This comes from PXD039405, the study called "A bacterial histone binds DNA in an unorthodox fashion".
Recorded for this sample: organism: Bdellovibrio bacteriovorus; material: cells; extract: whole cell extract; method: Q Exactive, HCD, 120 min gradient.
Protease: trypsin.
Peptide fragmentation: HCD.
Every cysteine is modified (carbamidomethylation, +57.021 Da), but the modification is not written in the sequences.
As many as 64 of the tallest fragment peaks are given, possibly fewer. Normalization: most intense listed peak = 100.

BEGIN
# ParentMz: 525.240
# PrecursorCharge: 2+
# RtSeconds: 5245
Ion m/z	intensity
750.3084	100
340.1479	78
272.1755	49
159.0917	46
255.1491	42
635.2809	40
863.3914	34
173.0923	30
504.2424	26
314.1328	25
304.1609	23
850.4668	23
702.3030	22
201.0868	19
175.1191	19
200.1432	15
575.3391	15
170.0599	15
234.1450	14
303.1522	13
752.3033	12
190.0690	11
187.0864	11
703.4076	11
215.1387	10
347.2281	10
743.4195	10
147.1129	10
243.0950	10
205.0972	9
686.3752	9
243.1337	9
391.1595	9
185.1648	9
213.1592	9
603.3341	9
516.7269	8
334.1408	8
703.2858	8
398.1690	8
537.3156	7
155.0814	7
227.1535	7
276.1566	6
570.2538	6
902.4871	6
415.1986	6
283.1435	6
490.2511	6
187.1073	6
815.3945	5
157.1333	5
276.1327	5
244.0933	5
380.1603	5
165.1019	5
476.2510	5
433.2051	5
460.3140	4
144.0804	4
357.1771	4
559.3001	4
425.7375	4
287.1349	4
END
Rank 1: WLDMAEER
Estimated probability: 0.99
Modified residues: none; Molecular formula: C45H68N12O15S; Share of listed intensity explained: 37%; Bond coverage: 7 of 7; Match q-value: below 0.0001; Species: Bdellovibrio bacteriovorus; Observed mass: 1048.465 Da
Fragment annotation:
- 159.0917: immonium W
- 175.1191: y_1
- 272.1755: a_2
- 287.1349: y_2-NH3
- 304.1609: y_2
- 415.1986: b_3
- 433.2051: y_3
- 504.2424: y_4
- 516.7269: p-NH3 2+
- 635.2809: y_5
- 750.3084: y_6
- 863.3914: y_7
Probable second peptide in the scan: AEFQDIISK, charge 2, m/z 525.78; its peaks: y_1 147.1129, b_2 201.0868, y_2 234.1450, y_3 347.2281, y_4 460.3140, y_5 575.3391, y_7 850.4668